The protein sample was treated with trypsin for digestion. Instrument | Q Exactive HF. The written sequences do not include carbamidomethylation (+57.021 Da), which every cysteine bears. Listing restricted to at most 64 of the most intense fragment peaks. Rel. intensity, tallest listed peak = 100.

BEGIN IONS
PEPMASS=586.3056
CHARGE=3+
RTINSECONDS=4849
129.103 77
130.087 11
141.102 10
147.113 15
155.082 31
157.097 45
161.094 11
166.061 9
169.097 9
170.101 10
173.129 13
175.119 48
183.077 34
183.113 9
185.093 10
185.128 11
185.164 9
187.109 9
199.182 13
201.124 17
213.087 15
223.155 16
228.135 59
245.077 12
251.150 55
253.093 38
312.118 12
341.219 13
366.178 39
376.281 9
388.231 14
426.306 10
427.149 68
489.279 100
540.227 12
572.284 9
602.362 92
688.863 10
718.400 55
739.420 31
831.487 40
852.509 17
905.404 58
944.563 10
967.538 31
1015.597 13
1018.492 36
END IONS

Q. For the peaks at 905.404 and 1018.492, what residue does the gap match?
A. Peak-to-peak difference 113.088; matches leucine or isoleucine (L/I), residue mass 113.084.

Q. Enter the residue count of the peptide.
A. It contains 15 residues.

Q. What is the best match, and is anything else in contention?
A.
1. [-17.0265]-QAEDLLHDIHITVNR, secure

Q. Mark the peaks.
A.
- a(2), 155.082
- int TV-CO, 173.129
- y(1), 175.119
- b(2), 183.077
- int TV-H2O, 183.113
- int TV, 201.124
- int LH-CO, 223.155
- int ED, 245.077
- int LH, 251.150
- int HD, 253.093
- b(3), 312.118
- int LHD, 366.178
- y(3), 388.231
- b(4), 427.149
- y(4), 489.279
- b(5), 540.227
- y(5), 602.362
- y(6), 739.420
- y(7), 852.509
- b(8), 905.404
- y(8), 967.538
- b(9), 1018.492